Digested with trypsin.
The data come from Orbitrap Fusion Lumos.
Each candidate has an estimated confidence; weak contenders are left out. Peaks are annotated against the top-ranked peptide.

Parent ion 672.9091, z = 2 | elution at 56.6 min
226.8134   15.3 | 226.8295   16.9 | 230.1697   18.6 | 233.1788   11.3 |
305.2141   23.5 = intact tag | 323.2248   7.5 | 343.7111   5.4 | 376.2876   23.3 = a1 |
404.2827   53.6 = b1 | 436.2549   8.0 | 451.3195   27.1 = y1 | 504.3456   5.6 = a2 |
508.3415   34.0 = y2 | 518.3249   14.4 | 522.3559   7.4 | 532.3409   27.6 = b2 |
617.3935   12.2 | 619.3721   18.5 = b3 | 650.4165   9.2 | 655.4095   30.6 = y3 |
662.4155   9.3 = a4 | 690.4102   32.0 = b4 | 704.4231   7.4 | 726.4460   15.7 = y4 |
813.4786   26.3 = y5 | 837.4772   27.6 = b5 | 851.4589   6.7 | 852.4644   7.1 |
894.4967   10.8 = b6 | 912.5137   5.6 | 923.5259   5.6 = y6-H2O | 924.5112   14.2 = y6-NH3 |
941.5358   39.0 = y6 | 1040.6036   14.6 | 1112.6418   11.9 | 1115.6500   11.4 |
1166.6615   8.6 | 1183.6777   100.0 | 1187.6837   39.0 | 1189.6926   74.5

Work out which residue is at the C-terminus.
K, lysine.

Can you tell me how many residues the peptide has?
It contains 7 residues.

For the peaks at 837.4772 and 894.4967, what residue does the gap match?
gap=57.0195; residue=glycine (G); residue mass=57.0215

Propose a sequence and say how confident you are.
[TMTpro]-VQSAFGK[TMTpro]
Match probability: 0.99
Likely also present: [TMTpro]-AAAVSM[Oxidation]IPTTTGAAK[TMTpro]/3 at m/z 672.05, with 518.3249 = b3, 522.3559 = y2, 617.3935 = b4, 650.4165 = y4, 704.4231 = b5, 851.4589 = b6